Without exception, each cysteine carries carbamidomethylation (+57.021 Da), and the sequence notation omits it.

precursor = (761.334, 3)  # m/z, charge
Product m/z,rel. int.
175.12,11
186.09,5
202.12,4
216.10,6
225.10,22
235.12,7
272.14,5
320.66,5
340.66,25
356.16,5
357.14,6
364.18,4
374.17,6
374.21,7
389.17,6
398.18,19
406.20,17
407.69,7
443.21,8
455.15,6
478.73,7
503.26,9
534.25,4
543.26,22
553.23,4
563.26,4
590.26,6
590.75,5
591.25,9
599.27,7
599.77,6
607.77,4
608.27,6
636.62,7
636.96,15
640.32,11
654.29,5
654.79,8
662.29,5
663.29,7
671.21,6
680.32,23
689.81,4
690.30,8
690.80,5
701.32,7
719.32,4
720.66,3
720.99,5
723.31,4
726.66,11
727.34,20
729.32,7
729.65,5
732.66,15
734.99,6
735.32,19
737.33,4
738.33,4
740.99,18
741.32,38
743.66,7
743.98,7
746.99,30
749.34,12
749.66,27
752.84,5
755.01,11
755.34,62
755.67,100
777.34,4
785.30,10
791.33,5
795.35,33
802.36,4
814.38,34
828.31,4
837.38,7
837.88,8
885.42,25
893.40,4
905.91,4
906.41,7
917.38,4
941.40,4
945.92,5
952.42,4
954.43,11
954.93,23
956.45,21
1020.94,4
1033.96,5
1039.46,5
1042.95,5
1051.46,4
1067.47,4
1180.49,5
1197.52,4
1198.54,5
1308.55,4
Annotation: y(1) +R (175.12) | y(3) +QA (374.21) | y(4) +E (503.26) | y(5) +H (640.32) | y(5)²⁺ (320.66) | y(6) +S (727.34) | y(6)²⁺ (364.18) | y(7) +S (814.38) | y(7)²⁺ (407.69) | y(8) +A (885.42) | y(8)²⁺ (443.21) | y(9) +A (956.45) | y(9)²⁺ (478.73) | y(17)²⁺ (837.88) | y(18)²⁺ +H (906.41) | y(19)²⁺ +P (954.93) | y(21)²⁺ +GT (1033.96) | b(2) +QS (216.10) | b(4) +GT (374.17) | b(6) +PH (608.27) | b(13) (1197.52) | b(13)²⁺ (599.27) | y(10)-H2O (1067.47) | y(10)-H2O²⁺ (534.25) | y(11)-NH3²⁺ (563.26) | y(15)-NH3²⁺ (729.32) | y(19)-H2O²⁺ (945.92) | b(4)-H2O (356.16) | b(4)-NH3 (357.14) | b(6)-NH3 (591.25) | b(7)-NH3 (662.29) | b(8)-NH3 (791.33) | b(13)-NH3 (1180.49) | b(13)-NH3²⁺ (590.75) | b(14)-H2O (1308.55) | b(15)-H2O²⁺ (690.30) | b(15)-NH3²⁺ (690.80) | prec-H2O³⁺ (755.34) | prec-NH3³⁺ (755.67) | int SH (225.10) | int PH (235.12)
Plausible peptides:
1. QSGTPHAETSSGGQ[Deamidated]AASSHEQAR (confidence 0.25)
2. QSGTPHAETSSGGQAASSHEQAR with an M+1 precursor (confidence 0.10)
Precursor neutral mass: 2280.980 Da

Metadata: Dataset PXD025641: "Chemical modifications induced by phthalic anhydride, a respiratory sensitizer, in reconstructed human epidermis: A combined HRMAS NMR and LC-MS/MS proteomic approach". This sample is of Homo sapiens origin. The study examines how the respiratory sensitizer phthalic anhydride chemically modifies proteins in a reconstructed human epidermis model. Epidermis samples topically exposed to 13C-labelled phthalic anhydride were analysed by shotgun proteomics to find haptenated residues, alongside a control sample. Digestion of the proteins employed trypsin. The instrument in this experiment was Q Exactive HF.